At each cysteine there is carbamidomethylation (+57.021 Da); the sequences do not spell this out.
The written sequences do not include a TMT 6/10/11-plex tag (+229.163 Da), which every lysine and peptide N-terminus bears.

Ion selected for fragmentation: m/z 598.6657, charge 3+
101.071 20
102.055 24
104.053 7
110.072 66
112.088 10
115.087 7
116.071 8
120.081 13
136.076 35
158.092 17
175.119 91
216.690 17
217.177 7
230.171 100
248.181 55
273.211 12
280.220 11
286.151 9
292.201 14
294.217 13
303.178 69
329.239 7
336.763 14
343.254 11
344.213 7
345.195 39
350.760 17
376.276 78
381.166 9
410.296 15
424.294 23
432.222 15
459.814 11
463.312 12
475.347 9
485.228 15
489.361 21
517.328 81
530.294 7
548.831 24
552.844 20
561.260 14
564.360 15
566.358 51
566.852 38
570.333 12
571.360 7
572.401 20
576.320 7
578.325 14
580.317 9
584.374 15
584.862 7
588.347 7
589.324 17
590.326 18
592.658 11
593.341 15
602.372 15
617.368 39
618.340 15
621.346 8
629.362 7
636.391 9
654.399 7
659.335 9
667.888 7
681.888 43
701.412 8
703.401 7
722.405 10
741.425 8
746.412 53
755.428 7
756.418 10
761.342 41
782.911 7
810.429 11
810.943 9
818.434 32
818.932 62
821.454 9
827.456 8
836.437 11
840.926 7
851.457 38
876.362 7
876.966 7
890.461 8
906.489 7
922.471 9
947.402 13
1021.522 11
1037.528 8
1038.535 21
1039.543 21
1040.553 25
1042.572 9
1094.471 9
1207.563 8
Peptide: KLFADAEEEQR
Certainty: 0.99
Modifications: only the fixed ones | Calculated mass: 1792.9725 Da | Precursor mass error: +1.5 ppm | Cleavages seen: 10 of 10 | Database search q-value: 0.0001 | Observed mass: 1792.975 Da
Peak assignments: 101.071 (immonium Q), 102.055 (immonium E), 112.088 (immonium R-NH3), 120.081 (immonium F), 158.092 (y1-NH3), 175.119 (y1), 230.171 (cleaved tag), 286.151 (y2-NH3), 294.217 (b1(2+)), 303.178 (y2), 350.760 (b2(2+)), 424.294 (b3(2+)), 432.222 (y3), 459.814 (b4(2+)), 517.328 (b5(2+)), 552.844 (b6(2+)), 561.260 (y4), 592.658 (precursor-H2O(3+)), 617.368 (b7(2+)), 681.888 (b8(2+)), 746.412 (b9(2+)), 761.342 (y6), 810.429 (b10(2+)), 876.362 (y7), 947.402 (y8), 1094.471 (y9), 1207.563 (y10)

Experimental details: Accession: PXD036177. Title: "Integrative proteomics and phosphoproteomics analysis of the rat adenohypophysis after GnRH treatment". Sample species: Rattus norvegicus. Recorded for this sample: material: adenohypophysis; multiplexed conditions: negative control and GnRH (gonadorelin) treated. Enzymatic digestion was performed using trypsin. Tandem mass spectra were obtained on Q Exactive HF by means of HCD fragmentation.